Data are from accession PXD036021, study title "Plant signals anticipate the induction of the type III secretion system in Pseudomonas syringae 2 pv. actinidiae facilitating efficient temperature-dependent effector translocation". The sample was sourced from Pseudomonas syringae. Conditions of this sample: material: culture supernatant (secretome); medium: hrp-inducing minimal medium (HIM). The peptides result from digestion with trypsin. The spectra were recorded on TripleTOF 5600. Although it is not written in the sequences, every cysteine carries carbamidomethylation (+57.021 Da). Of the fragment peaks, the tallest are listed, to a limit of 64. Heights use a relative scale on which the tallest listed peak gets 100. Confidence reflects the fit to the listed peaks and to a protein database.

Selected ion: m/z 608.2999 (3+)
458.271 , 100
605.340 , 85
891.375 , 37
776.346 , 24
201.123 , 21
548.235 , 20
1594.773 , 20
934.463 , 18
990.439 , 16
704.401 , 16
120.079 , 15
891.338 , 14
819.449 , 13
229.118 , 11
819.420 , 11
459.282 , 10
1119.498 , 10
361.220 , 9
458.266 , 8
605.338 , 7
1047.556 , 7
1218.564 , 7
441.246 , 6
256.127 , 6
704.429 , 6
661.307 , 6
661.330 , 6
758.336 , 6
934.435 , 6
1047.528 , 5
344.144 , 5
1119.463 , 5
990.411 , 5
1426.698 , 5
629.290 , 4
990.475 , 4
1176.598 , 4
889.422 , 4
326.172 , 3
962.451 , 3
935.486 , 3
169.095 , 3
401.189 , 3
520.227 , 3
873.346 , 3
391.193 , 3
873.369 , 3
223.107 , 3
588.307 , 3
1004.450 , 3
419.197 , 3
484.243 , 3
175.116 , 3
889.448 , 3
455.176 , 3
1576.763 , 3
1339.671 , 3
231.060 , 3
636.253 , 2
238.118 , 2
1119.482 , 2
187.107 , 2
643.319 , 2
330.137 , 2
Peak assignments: 175.116: y1+ +R, 361.220: y3+ +SV, 458.271: y4+ +P, 605.340: y5+ +F, 704.401: y6+ +V, 819.449: y7+ +D, 934.463: y8+ +D, 1047.556: y9+ +L, 1176.598: y10+ +E, 1339.671: y11+ +Y, 1426.698: y12+ +S, 1594.773: y14+ +PA, 229.118: b2+ +DL, 326.172: b3+ +P, 484.243: b5+ +AS, 776.346: b7+ +YE, 889.422: b8+ +L, 1004.450: b9+ +D, 1119.482: b10+ +D, 1218.564: b11+ +V, 441.246: y4-NH3+, 588.307: y5-NH3+, 661.330: y11-H2O++, 1576.763: y14-H2O+, 629.290: b6-H2O+, 758.336: b7-H2O+, 201.123: a2+, 187.107: int(SV), 231.060: int(DD), 238.118: int(PAS-H2O), 256.127: int(PAS), 344.144: int(LDD), 548.235: int(PASYE), 120.079: immonium F
Peptide candidates:
#1 DLPASYELDDVFPSVR (prob. 0.99)
Molecular formula: C82H123N19O28 | Monoisotopic mass: 1821.8785 Da | Matched intensity: 69% | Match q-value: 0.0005 | Observed mass: 1821.878 Da